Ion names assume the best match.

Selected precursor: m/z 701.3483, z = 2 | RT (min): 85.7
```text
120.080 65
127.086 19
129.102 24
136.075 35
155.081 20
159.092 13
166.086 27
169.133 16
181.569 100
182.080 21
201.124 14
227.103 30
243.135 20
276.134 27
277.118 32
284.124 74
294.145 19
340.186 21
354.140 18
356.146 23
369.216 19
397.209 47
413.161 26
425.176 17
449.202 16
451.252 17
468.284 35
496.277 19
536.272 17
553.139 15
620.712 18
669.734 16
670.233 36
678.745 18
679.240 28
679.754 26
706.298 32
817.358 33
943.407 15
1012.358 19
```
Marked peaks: 120.080 = imm F, 127.086 = a2, 155.081 = b2, 166.086 = y1, 276.134 = y2-H2O, 277.118 = y2-NH3, 284.124 = b3, 294.145 = y2, 340.186 = int PEL, 356.146 = int PEE, 369.216 = a4, 397.209 = b4, 468.284 = a5, 496.277 = b5, 706.298 = y6
Assignment: GPELVSLGPEEQF - 99%
Modified residues: none | Elemental formula: C63H96N14O22 | Error: -0.2 ppm | Intensity explained: 44% | Cleavages seen: 7 of 12 | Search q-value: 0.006 | Protein match: Major vault protein (MVP, Q14764) | Precursor neutral mass: 1400.682 Da

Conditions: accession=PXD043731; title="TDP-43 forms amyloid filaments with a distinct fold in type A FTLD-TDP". The sample originates from Homo sapiens. Protease for the digest: chymotrypsin. Instrument: Orbitrap Eclipse; fragmentation: HCD.